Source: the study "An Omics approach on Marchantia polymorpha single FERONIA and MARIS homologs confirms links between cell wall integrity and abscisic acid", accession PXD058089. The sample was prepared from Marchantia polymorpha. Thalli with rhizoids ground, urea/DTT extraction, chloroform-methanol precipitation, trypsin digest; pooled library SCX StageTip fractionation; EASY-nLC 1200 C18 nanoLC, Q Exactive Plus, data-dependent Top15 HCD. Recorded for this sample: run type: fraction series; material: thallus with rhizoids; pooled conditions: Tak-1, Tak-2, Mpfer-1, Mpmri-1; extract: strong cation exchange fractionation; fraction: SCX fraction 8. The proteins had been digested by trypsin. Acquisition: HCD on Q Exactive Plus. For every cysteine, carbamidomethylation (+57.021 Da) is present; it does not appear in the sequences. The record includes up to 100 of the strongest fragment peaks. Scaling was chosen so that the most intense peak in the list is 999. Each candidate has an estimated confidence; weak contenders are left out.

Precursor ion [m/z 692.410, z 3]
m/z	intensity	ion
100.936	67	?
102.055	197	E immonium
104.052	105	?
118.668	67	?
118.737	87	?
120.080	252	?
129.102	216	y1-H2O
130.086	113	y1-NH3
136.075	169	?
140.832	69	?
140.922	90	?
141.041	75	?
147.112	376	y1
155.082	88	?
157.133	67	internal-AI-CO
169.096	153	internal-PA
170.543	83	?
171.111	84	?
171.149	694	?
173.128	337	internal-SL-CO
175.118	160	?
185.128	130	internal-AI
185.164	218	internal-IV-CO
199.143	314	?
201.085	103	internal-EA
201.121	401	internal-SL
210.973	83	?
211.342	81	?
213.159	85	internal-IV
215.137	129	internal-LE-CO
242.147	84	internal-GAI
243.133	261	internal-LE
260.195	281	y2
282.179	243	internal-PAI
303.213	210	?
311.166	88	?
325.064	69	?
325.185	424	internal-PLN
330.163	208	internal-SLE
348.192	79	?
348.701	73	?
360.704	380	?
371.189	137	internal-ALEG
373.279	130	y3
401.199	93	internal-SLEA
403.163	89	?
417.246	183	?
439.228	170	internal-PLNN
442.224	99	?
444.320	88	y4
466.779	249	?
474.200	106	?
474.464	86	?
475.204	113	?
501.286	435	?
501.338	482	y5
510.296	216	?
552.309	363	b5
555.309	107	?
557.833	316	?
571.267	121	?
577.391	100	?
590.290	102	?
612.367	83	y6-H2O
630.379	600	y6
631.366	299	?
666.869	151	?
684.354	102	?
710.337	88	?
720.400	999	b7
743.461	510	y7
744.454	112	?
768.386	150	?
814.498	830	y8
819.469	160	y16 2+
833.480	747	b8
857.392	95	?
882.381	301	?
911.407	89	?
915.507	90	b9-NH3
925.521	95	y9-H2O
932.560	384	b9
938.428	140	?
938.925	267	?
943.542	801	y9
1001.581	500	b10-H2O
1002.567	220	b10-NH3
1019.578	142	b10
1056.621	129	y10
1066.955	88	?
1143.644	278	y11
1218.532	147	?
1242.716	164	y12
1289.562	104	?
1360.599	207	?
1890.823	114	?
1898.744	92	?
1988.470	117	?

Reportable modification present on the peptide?
No, none.

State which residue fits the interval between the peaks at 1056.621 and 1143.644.
They sit 87.023 apart, and that matches serine (S) (residue mass 87.032).

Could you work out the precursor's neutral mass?
The expression (m/z − 1.00728) × 3 evaluates to 2074.208 Da.

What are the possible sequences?
1. IPLNNPAIVSLEALEGAILK, probability 95%

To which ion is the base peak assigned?
The m/z 720.400 peak is b7, meaning the first 7 residues (IPLNNPA), charge 1+.

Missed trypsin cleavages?
No site was missed.